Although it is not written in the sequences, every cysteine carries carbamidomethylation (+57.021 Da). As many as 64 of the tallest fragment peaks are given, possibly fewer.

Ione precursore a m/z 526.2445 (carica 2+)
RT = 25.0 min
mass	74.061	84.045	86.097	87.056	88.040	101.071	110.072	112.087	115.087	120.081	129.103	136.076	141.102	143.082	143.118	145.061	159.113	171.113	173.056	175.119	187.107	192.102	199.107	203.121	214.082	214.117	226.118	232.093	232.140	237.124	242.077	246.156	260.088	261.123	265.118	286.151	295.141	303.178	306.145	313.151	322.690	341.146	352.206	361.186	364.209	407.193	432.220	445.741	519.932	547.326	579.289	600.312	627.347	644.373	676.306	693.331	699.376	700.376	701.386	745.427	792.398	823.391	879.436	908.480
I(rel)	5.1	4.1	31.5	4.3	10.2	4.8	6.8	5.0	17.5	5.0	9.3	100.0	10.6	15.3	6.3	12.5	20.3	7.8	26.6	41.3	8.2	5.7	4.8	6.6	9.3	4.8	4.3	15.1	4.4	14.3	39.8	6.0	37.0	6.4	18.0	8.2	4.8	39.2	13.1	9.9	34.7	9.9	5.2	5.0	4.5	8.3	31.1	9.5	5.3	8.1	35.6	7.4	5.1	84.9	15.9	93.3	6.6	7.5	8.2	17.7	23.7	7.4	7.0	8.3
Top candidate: DGSVNFEQR (firm)
Cleavages seen: 7 of 8
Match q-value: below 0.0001
Protein: Vitamin B12-dependent ribonucleotide reductase (nrdJ, Q0RDY5)
Peak labels: 175.119 -> y1, 303.178 -> y2, 432.220 -> y3, 579.289 -> y4, 693.331 -> y5, 792.398 -> y6, 879.436 -> y7, 173.056 -> b2, 260.088 -> b3, 286.151 -> y2-NH3, 676.306 -> y5-NH3, 242.077 -> b3-H2O, 341.146 -> b4-H2O, 88.040 -> a1, 145.061 -> a2, 232.093 -> a3, 159.113 -> internal SV-CO, 187.107 -> internal SV, 214.117 -> internal VN, 361.186 -> internal VNF, 84.045 -> imm. E-H2O, 87.056 -> imm. N, 101.071 -> imm. Q, 112.087 -> imm. R-NH3, 120.081 -> imm. F

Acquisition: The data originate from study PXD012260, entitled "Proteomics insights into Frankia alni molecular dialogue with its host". The material is from Frankia alni ACN14a. Experimental condition: strain: ACN14a. Protein cleavage by trypsin. Which instrument? Q Exactive.